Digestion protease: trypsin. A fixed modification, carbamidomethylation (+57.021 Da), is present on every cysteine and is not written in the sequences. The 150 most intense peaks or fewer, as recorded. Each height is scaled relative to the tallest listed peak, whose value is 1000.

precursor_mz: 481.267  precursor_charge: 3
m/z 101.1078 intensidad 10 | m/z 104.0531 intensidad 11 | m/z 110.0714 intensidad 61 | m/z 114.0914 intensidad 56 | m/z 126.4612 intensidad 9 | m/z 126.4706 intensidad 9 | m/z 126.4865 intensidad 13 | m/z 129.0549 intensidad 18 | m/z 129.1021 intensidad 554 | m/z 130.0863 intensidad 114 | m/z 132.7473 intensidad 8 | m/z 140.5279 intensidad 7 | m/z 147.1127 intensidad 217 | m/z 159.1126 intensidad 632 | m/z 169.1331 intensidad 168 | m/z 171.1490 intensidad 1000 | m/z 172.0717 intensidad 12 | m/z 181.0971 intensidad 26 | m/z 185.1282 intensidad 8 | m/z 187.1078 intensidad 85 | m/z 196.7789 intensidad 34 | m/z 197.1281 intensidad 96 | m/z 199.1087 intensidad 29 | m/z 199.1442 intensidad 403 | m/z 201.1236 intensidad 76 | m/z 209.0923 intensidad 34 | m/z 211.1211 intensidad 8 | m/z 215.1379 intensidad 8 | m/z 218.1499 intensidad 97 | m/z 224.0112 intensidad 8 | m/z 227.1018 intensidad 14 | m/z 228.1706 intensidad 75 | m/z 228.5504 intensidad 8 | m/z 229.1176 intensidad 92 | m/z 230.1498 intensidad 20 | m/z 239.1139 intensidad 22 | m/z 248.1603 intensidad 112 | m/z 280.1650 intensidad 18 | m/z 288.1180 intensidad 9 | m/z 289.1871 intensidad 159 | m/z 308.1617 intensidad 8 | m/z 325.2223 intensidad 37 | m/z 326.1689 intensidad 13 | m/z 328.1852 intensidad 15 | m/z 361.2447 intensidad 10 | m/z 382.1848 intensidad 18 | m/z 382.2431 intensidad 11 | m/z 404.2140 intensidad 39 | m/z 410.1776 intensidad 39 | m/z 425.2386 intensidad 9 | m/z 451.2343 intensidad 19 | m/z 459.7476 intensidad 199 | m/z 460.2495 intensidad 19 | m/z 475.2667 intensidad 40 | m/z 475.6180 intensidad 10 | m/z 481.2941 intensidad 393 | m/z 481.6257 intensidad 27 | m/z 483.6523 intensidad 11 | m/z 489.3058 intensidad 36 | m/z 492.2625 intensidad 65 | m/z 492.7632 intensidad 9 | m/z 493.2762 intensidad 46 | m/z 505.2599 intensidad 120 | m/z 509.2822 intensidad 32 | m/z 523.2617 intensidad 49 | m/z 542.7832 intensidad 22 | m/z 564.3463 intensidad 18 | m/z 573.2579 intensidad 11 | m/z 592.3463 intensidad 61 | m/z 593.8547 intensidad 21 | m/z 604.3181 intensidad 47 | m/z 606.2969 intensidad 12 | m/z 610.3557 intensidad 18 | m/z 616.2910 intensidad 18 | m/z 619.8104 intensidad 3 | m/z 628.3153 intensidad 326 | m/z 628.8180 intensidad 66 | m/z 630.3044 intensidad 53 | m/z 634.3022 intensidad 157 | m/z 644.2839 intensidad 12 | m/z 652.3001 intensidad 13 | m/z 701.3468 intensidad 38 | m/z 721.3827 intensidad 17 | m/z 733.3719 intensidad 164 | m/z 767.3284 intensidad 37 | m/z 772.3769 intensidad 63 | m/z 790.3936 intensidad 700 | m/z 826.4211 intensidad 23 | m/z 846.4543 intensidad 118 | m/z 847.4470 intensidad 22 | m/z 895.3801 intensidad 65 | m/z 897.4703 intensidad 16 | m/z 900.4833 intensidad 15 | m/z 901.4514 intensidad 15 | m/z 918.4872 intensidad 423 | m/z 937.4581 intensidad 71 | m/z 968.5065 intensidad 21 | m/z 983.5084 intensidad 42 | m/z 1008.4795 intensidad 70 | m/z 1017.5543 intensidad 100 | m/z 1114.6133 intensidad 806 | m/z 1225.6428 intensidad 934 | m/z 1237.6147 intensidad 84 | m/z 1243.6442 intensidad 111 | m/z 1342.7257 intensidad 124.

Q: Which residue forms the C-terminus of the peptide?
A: That is lysine (K).

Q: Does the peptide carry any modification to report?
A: No reportable modification.

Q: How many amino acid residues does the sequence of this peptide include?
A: The peptide is 14 residues long.

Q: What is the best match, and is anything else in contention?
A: VVEPVKGVETDAAK (0.99)

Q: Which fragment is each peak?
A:
| m/z | ion |
|---|---|
| 171.1490 | a2 |
| 1225.6428 | y12-H2O |
| 1114.6133 | y11 |
| 790.3936 | y8 |
| 129.1021 | y1-H2O |
| 918.4872 | y9 |
| 199.1442 | b2 |
| 147.1127 | y1 |
| 459.7476 | y9 2+ |
| 169.1331 | int. PV-CO |
| 733.3719 | y7 |
| 289.1871 | y3 |
| 634.3022 | y6 |
| 1342.7257 | y13 |
| 505.2599 | y5 |
| 130.0863 | y1-NH3 |
| 1243.6442 | y12 |
| 1017.5543 | y10 |
| 218.1499 | y2 |
| 197.1281 | int. PV |
| 229.1176 | int. VE |
| 201.1236 | y2-NH3 |
| 228.1706 | int. VK |
| 772.3769 | y8-H2O |
| 604.3181 | b12-NH3 2+ |
| 475.2667 | prec-H2O 3+ |
| 404.2140 | y4 |
| 325.2223 | int. PVK |
| 209.0923 | int. EP-H2O |
| 509.2822 | y10 2+ |
| 199.1087 | int. EP-CO |
| 451.2343 | y9-NH3 2+ |
| 460.2495 | y9 2+ M+1 |
| 610.3557 | int. PVKGVE |
| 616.2910 | y6-H2O |
| 328.1852 | b3 |
| 900.4833 | y9-H2O |
| 227.1018 | int. EP |
| 326.1689 | int. VEP |
| 382.2431 | int. PVKG |
| 101.1078 | imm. K |
| 288.1180 | int. TDA |
| 425.2386 | b4 |
| 308.1617 | int. VEP-H2O |

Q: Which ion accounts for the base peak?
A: m/z: 171.1490 | Ion: a2 | Description: the first 2 residues (VV), charge 1+, minus CO

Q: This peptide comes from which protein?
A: Replication factor C subunit 1 (SMACR_06758, A0A8S8ZRS9), residues 65 to 78.